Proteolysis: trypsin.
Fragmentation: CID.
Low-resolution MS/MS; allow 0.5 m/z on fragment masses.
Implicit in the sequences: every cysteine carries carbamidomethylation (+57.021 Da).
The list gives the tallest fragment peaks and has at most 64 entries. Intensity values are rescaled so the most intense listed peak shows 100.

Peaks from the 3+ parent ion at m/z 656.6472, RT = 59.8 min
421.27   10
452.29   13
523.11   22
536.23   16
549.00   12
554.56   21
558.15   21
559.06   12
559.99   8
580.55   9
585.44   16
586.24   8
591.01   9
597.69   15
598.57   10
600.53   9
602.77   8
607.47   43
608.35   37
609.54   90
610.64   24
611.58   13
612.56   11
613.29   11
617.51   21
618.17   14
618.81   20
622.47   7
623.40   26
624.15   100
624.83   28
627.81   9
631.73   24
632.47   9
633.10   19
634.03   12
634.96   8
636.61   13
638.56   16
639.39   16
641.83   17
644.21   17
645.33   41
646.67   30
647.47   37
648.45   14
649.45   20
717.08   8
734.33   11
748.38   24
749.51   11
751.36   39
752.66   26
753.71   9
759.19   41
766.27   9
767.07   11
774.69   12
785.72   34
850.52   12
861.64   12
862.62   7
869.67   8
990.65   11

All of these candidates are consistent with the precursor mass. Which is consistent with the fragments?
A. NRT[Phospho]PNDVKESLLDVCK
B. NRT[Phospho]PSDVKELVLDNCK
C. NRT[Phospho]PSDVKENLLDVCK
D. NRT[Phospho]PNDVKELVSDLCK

Candidate B. Compare the matched b and y ions: 5 for A, 18 for B, 13 for C and 7 for D.

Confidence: 90%
Close rivals: NRTPS[Phospho]DVKELVLDNCK (prob. 10%)
Peak identities for the leading candidate: y3 at 421.27, b3 at 452.29, y4 at 536.23, b9++ at 554.56, y10++ at 609.54, prec-H3PO4+++ at 624.15, y5 at 649.45, b12++ at 717.08, b6-NH3 at 734.33, y6 at 748.38, y6 isotope at 749.51, b6 at 751.36, y13++ at 759.19, b13++ at 774.69, b7 at 850.52, y7 at 861.64, y8 at 990.65